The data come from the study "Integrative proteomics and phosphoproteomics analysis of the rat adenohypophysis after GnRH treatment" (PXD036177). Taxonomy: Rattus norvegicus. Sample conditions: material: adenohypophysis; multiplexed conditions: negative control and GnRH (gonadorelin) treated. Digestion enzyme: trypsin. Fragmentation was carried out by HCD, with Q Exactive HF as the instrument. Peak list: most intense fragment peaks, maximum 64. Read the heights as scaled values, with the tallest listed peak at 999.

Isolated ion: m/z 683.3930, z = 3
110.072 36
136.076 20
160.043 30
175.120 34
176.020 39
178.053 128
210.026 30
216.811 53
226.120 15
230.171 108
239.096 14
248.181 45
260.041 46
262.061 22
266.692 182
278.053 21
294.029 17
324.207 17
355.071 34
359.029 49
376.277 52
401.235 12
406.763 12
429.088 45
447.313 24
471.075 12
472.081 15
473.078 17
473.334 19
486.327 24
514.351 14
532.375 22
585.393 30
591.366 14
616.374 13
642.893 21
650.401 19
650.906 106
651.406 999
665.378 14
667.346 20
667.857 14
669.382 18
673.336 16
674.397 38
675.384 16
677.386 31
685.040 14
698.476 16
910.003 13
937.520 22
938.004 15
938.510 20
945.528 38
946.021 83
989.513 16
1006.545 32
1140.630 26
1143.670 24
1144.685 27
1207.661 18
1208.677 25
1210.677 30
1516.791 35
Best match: K(tmt)GVAINMVTEEDK(tmt)R [55%]; else (tmt)-KGVAINMVTEEDK(tmt)R [35%]
Species: Rattus norvegicus
Measured neutral mass: 2047.157 Da
Identified fragments, taking the likeliest candidate:
y1 +R: 175.12
y2 +K(tmt): 532.38
y2++: 266.69
y3++ +D: 324.21
y6 +TEE: 1006.55
b3 +K(tmt)GV: 514.35
b4 +A: 585.39
b5 +I: 698.48
b6++ +N: 406.76
b9 +MVT: 1143.67
b12 +EED: 1516.79
b13++ +K(tmt): 937.52
y6-NH3: 989.51
y9-NH3++: 667.35
parent-H2O+++: 677.39
cleaved tag: 230.17